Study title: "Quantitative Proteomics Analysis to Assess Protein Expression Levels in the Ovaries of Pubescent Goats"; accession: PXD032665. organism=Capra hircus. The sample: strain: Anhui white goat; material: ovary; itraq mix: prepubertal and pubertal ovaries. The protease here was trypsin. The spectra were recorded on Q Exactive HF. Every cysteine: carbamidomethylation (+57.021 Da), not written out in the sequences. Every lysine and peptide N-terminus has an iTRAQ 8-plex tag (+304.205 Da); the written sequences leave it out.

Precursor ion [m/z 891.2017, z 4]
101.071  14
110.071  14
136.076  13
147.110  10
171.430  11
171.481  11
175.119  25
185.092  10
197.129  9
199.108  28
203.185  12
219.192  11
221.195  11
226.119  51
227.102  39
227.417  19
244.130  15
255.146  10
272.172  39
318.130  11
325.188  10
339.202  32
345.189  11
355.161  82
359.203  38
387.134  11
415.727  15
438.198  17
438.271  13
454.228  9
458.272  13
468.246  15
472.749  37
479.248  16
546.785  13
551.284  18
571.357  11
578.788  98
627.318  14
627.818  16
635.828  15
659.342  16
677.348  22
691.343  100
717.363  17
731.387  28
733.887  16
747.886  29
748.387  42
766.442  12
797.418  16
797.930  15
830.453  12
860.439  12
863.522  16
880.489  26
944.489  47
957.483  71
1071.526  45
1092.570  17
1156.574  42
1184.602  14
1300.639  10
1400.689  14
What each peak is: 175.119 (y1+ +R); 272.172 (y2+ +P); 359.203 (y3+ +S); 458.272 (y4+ +V); 571.357 (y5+ +L); 731.387 (y6+ +C); 860.439 (y7+ +E); 957.483 (y8+ +P); 479.248 (y8++); 1071.526 (y9+ +N); 1184.602 (y10+ +I); 1400.689 (y12+ +TD); 717.363 (b3+ +M(ox)QH); 830.453 (b4+ +L); 415.727 (b4++); 944.489 (b5+ +N); 472.749 (b5++); 1156.574 (b7+ +PD); 578.788 (b7++); 627.318 (b8++ +P); 691.343 (b9++ +Q); 747.886 (b10++ +L); 797.418 (b11++ +V); 255.146 (y2-NH3+); 1300.639 (y23-H2O++); 880.489 (b5-CH4SO+); 1092.570 (b7-CH4SO+); 185.092 (internal SP); 197.129 (internal VP); 199.108 (internal PE-CO); 226.119 (internal PQ); 227.102 (internal PE); 318.130 (internal TTD); 325.188 (internal LNP); 339.202 (internal PQL); 355.161 (internal PEQ); 387.134 (internal PEC); 438.198 (internal PDPQ); 438.271 (internal PQLV); 454.228 (internal DPQL); 468.246 (internal PEQI); 551.284 (internal PDPQL); 101.071 (imm. Q); 110.071 (imm. H); 627.818 (b8++ iso1); 748.387 (b10++ iso1)
Candidates: {"M(ox)QHLNPDPQLVPEQITTDINPECLVSPR": "very strong, 99%"}
Mods: oxidation on M1
Chemical formula: C146[13C]7H249N42[15N]O50S2
Mass error: -3.7 ppm
Cleavages seen: 19 of 27
Measured neutral mass: 3560.778 Da